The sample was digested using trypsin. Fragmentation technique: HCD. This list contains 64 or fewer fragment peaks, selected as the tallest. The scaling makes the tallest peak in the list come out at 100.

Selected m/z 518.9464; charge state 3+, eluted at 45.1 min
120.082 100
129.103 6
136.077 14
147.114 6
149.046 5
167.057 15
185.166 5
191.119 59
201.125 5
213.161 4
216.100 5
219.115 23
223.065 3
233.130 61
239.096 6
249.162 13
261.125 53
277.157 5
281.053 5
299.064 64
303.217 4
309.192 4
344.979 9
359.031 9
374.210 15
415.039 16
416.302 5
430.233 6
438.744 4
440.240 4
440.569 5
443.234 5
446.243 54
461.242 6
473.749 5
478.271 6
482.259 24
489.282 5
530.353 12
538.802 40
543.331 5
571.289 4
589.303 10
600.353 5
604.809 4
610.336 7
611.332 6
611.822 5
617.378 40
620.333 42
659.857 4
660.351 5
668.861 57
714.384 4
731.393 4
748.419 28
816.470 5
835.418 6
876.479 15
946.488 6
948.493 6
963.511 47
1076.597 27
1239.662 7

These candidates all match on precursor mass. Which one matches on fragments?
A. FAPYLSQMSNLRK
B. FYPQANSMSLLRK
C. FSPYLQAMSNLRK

Answer: A
Compare the matched b and y ions: 16 for A, 3 for B and 6 for C.

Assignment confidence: confident, 99%
Marked peaks:
| m/z | ion |
|---|---|
| 120.082 | imm. F |
| 129.103 | y1-H2O |
| 136.077 | imm. Y |
| 147.114 | y1 |
| 191.119 | a2 |
| 201.125 | LS internal |
| 216.100 | SQ internal |
| 219.115 | b2 |
| 233.130 | PY-CO internal |
| 249.162 | YL-CO internal |
| 261.125 | PY internal |
| 277.157 | YL internal |
| 303.217 | y2 |
| 309.192 | y5(2+) |
| 374.210 | PYL internal |
| 416.302 | y3 |
| 430.233 | y7-NH3(2+) |
| 438.744 | y7(2+) |
| 446.243 | y11(3+) |
| 461.242 | PYLS internal |
| 473.749 | y8-NH3(2+) |
| 482.259 | y8(2+) |
| 538.802 | y9(2+) |
| 589.303 | PYLSQ internal |
| 600.353 | y5-NH3 |
| 611.332 | y10-H2O(2+) |
| 611.822 | y10-NH3(2+) |
| 617.378 | y5 |
| 620.333 | y10(2+) |
| 659.857 | y11-H2O(2+) |
| 660.351 | y11-NH3(2+) |
| 668.861 | y11(2+) |
| 731.393 | y6-NH3 |
| 748.419 | y6 |
| 876.479 | y7 |
| 946.488 | y8-NH3 |
| 963.511 | y8 |
| 1076.597 | y9 |
| 1239.662 | y10 |